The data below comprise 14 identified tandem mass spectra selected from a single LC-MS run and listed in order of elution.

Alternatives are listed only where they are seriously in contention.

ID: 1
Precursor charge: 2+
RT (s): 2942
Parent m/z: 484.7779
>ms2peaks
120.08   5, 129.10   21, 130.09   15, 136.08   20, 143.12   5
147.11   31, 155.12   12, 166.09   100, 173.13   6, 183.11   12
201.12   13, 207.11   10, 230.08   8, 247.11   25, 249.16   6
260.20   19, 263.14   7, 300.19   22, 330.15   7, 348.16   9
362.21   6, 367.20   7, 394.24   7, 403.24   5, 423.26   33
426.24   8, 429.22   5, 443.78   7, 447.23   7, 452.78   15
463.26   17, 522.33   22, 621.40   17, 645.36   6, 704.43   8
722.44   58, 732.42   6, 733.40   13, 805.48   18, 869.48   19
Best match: VM[Oxidation]TVVYIK (prob. 99%)
Peak labels: y1-H2O 129.10, y1-NH3 130.09, imm Y 136.08, y1 147.11, int(TV-CO) 173.13, b2-CH4SO 183.11, int(TV) 201.12, b2 247.11, y2 260.20, int(VY) 263.14, int(TVV) 300.19, b3-H2O 330.15, b3 348.16, int(VVY) 362.21, y3 423.26, y7-H2O++ 426.24, b4-H2O 429.22, b4 447.23, parent-CH4SO++ 452.78, int(TVVY) 463.26, y4 522.33, y5 621.40, b6-CH4SO 645.36, y6-H2O 704.43, y6 722.44, y7-CH4SO 805.48, y7 869.48

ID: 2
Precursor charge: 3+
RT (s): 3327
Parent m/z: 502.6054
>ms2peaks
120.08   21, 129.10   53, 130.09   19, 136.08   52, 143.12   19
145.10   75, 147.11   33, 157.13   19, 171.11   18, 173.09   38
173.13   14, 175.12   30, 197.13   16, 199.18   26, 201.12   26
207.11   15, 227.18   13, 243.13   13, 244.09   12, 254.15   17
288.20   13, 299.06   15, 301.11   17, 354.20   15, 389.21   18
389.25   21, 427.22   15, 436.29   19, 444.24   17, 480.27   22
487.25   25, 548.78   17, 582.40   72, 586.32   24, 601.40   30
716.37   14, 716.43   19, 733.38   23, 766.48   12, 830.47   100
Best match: LGDQYVTM[Oxidation]PPLKK (prob. 90%)
Peak labels: y1-H2O 129.10, y1-NH3 130.09, imm Y 136.08, a2 143.12, y1 147.11, b2 171.11, int(GDQ) 301.11, int(PPLK) 436.29, y5 582.40, y7-CH4SO 766.48, y7 830.47

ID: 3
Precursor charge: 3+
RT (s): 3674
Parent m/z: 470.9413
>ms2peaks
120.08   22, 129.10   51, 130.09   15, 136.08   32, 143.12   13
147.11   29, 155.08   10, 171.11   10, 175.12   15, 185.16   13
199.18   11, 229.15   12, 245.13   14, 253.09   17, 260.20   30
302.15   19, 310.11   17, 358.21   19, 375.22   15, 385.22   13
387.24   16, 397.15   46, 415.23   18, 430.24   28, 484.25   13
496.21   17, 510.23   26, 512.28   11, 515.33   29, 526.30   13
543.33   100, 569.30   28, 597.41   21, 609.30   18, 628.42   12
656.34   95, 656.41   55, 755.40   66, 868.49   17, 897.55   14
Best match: KGPFIIVSGHDLK (prob. 99%)
Peak labels: imm F 120.08, y1-H2O 129.10, y1-NH3 130.09, y1 147.11, int(GP) 155.08, int(PF) 245.13, int(HD) 253.09, y2 260.20, int(GPF) 302.15, int(GHD) 310.11, int(PFI) 358.21, y3 375.22, int(SGHD) 397.15, int(GPFI) 415.23, b4 430.24, y4 512.28, a5 515.33, b5-NH3 526.30, b5 543.33, y5 569.30, a6 628.42, y6 656.34, b6 656.41, y7 755.40, y8 868.49

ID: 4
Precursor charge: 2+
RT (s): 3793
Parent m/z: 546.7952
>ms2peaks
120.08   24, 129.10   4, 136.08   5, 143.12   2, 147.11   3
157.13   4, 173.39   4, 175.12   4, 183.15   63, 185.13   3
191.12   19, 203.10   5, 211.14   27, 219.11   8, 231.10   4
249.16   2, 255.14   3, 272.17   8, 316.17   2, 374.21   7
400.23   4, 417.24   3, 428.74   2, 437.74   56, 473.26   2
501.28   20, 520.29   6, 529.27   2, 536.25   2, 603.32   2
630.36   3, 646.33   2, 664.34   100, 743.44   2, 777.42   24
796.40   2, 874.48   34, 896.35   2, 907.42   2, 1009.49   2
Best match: FAPIYTQPR (prob. 99%)
Peak labels: imm F 120.08, imm Y 136.08, y1 175.12, int(PI-CO) 183.15, a2 191.12, int(PI) 211.14, b2 219.11, y2-NH3 255.14, y2 272.17, b3 316.17, int(PIY) 374.21, y3 400.23, y7-H2O++ 428.74, y7++ 437.74, y8++ 473.26, y4 501.28, int(PIYTQ) 603.32, y5-H2O 646.33, y5 664.34, y6 777.42, y7 874.48

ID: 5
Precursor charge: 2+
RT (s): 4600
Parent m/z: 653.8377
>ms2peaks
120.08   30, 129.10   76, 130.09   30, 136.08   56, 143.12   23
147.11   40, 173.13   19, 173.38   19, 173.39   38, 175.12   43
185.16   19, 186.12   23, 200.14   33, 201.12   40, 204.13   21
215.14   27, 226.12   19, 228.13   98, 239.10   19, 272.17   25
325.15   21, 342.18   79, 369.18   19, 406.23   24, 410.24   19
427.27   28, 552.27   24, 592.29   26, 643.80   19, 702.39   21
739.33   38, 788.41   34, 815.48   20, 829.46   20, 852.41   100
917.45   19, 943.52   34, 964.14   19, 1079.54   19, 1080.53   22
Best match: LNNILM[Oxidation]DATTGK (prob. 99%)
Peak labels: y1-H2O 129.10, y1-NH3 130.09, y1 147.11, y2-H2O 186.12, a2 200.14, y2 204.13, b2 228.13, b3-NH3 325.15, b3 342.18, y4 406.23, y6 592.29, y7 739.33, y8-CH4SO 788.41, y8 852.41, y10 1079.54

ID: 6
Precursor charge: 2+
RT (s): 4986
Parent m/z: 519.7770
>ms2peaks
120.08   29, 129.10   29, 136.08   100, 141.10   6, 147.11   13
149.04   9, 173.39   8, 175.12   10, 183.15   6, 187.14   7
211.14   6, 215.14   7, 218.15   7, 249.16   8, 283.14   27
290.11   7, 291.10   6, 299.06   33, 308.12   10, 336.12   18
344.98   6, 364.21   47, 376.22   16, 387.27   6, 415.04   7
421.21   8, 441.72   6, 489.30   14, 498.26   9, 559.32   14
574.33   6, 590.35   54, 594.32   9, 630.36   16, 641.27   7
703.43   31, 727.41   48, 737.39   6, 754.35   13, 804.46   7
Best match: DGYLTISAAK (prob. 99%)
Peak labels: y1-H2O 129.10, imm Y 136.08, y1 147.11, y2 218.15, a3 308.12, b3 336.12, y4 376.22, y5 489.30, y6 590.35, y7 703.43
Probable second peptide in the scan: FYPAGDVLR, 2+, precursor 519.27. Ions: y1 175.12, y3 387.27, y5 559.32, y6 630.36, y7 727.41

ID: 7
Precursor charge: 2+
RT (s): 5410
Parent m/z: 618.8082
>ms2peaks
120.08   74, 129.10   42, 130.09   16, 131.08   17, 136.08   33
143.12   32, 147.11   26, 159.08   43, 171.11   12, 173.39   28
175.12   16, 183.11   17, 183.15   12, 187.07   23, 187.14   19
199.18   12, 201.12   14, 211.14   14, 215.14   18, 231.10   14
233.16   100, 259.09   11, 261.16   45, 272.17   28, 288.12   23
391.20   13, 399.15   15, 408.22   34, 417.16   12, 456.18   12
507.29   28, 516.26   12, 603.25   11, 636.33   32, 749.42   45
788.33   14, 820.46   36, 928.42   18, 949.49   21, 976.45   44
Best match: TGEEALEVFNK (prob. 99%)
Peak labels: imm F 120.08, y1-H2O 129.10, y1-NH3 130.09, a2 131.08, y1 147.11, b2 159.08, int(GE) 187.07, int(EE-CO) 231.10, int(EE) 259.09, y2 261.16, b3 288.12, y3-NH3 391.20, b4-H2O 399.15, y3 408.22, b4 417.16, y4 507.29, y5 636.33, y6 749.42, y7 820.46, y8 949.49

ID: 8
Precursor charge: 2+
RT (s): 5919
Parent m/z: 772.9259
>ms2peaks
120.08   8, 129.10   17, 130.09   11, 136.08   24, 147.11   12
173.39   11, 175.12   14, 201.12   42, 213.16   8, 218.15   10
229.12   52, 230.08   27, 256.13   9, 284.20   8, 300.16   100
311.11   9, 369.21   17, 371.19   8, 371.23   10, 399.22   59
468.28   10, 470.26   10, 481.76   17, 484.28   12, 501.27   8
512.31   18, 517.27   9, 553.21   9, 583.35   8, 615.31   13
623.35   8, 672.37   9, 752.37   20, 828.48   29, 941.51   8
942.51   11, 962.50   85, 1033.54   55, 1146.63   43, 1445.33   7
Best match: DLAVLAPLHNGPEAK (prob. 99%)
Peak labels: y1-H2O 129.10, y1-NH3 130.09, y1 147.11, a2 201.12, int(VL) 213.16, y2 218.15, b2 229.12, int(LAV) 284.20, b3 300.16, a4 371.23, b4 399.22, y9++ 481.76, y5 501.27, b5 512.31, y10++ 517.27, b6 583.35, y6 615.31, y12++ 623.35, y7 752.37, y9 962.50, y10 1033.54, y11 1146.63

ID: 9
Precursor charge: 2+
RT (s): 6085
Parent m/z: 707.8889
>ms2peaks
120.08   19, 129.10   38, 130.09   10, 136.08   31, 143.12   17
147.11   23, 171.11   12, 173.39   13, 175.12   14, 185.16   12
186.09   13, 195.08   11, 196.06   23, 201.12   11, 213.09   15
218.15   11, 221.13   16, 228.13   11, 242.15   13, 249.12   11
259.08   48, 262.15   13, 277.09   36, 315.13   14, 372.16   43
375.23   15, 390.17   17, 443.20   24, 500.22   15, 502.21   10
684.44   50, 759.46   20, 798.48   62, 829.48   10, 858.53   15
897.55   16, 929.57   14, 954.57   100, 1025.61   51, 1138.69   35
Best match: EM[Oxidation]LAGVNPVIISR (prob. 99%)
Peak labels: y1 175.12, int(IS) 201.12, b2-CH4SO 213.09, int(AGV) 228.13, int(LAG) 242.15, b2-H2O 259.08, y2 262.15, b2 277.09, b3-H2O 372.16, y3 375.23, b3 390.17, b4-H2O 443.20, b5-H2O 500.22, y6 684.44, y7 798.48, y8 897.55, y9 954.57, y10 1025.61, y11 1138.69

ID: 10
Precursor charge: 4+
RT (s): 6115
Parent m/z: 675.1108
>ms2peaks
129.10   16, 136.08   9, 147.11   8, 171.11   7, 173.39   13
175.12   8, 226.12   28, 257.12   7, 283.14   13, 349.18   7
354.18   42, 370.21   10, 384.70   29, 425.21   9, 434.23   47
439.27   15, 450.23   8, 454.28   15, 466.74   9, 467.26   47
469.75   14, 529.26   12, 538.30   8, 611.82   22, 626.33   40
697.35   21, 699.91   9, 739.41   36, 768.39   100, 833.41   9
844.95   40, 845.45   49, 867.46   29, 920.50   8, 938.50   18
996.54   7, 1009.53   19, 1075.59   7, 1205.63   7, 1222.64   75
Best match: KEEAAPAAVAAPQGAIPEGTVLGDGHIK (prob. 90%)
Peak labels: y1-H2O 129.10, y1 147.11, int(AV) 171.11, int(PQ) 226.12, int(QGA) 257.12, int(PQG) 283.14, b7++ 349.18, int(APQG) 354.18, y7++ 370.21, b8++ 384.70, b9++ 434.23, y4 454.28, int(PQGAI) 467.26, b10++ 469.75, b5 529.26, y12++ 611.82, b7 697.35, y7 739.41, b8 768.39, y17++ 844.95, y17++ isotope 845.45, b9 867.46, b10 938.50, y10 996.54, b11 1009.53, y12 1222.64

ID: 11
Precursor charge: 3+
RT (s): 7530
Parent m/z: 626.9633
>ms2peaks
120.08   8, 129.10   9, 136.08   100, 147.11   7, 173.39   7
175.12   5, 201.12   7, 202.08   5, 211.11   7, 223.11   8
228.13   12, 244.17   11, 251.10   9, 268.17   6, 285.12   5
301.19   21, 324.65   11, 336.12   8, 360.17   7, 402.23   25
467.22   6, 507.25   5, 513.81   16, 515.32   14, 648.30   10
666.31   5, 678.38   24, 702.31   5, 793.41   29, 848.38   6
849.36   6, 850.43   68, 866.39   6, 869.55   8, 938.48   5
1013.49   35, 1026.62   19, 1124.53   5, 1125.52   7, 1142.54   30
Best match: YSISNTAEYGDYITGPK (prob. 99%)
Peak labels: y1-H2O 129.10, imm Y 136.08, y1 147.11, int(SI) 201.12, int(SN) 202.08, a2 223.11, y2 244.17, b2 251.10, y3 301.19, int(YGD) 336.12, y4 402.23, y9++ 507.25, y5 515.32, b6-H2O 648.30, b6 666.31, y6 678.38, y7 793.41, b8-H2O 848.38, b8-NH3 849.36, y8 850.43, b8 866.39, y9 1013.49, y10-H2O 1124.53, y10-H2O isotope 1125.52, y10 1142.54

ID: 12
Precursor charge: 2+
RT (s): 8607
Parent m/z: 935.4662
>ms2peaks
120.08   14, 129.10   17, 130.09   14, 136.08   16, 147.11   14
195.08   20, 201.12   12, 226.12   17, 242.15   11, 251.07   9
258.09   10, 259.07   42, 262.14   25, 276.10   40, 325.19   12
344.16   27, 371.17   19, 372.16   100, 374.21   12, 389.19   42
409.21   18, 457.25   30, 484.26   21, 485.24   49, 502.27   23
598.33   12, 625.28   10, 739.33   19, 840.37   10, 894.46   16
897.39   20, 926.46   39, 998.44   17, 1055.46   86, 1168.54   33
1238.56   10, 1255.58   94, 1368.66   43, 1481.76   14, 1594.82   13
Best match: QM[Oxidation]LLLSLGTGTNSEFDK (prob. 99%)
Peak labels: imm F 120.08, y1-H2O 129.10, y1-NH3 130.09, y1 147.11, int(LS) 201.12, b2-H2O 258.09, b2-NH3 259.07, y2 262.14, b2 276.10, b3-CH4SO 325.19, b3-H2O 371.17, b3-NH3 372.16, int(M[Oxidation]LL) 374.21, b3 389.19, y3 409.21, b4-H2O 484.26, b4-NH3 485.24, b4 502.27, b5-NH3 598.33, y5 625.28, y6 739.33, y7 840.37, y8 897.39, parent-H2O++ 926.46, y9 998.44, y10 1055.46, y11 1168.54, y12-NH3 1238.56, y12 1255.58, y13 1368.66, y14 1481.76, y15 1594.82

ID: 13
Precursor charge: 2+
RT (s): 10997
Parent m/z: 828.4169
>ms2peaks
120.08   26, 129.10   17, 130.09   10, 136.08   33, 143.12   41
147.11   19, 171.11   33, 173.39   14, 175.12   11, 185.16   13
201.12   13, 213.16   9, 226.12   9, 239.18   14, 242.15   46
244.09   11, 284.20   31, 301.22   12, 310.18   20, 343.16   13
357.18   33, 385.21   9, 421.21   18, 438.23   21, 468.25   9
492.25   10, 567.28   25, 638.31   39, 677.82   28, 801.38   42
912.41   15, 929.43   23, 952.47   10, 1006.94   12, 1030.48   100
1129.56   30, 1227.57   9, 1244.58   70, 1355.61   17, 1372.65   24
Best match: GLLQDVTQYAEQYK (prob. 99%)
Peak labels: y1-H2O 129.10, y1-NH3 130.09, imm Y 136.08, a2 143.12, y1 147.11, b2 171.11, int(VT) 201.12, int(LQ) 242.15, int(QD) 244.09, b3 284.20, y2 310.18, int(QDV) 343.16, int(LQD) 357.18, y3-NH3 421.21, y3 438.23, int(VTQY) 492.25, y4 567.28, y5 638.31, y11-H2O++ 677.82, y6 801.38, y7-NH3 912.41, y7 929.43, y8 1030.48, y9 1129.56, y10 1244.58, y11-NH3 1355.61, y11 1372.65

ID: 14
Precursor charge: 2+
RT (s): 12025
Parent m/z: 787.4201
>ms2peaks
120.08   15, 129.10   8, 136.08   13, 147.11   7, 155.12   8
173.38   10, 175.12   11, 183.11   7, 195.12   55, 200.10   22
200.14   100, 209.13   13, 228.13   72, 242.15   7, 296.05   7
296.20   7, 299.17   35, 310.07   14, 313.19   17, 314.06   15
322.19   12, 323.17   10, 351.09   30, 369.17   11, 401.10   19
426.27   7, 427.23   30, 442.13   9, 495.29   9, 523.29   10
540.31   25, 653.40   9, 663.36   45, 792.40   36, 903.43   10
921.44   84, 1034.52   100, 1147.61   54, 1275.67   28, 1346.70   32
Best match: NIAQLIEEGANVFR (prob. 99%)
Peak labels: imm F 120.08, y1 175.12, int(AQ) 200.10, a2 200.14, b2 228.13, int(QL) 242.15, b3 299.17, int(IAQ) 313.19, y2 322.19, int(IAQL) 426.27, b4 427.23, b5-NH3 523.29, b5 540.31, b6 653.40, y6 663.36, y7 792.40, y8-H2O 903.43, y8 921.44, y9 1034.52, y10 1147.61, y11 1275.67, y12 1346.70

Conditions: Label-free metaproteomics of stool microbes from healthy volunteers and ulcerative colitis patients, run in parallel with 16S rRNA sequencing, to find proteins differing between the groups. A subset of samples was also enriched with a biotinylated fluorophosphonate probe to profile active serine hydrolases. Sample conditions: organism: human gut microbiota; material: fecal microbes (stool). Protein digestion was performed with trypsin. Measured on Orbitrap Fusion (HCD).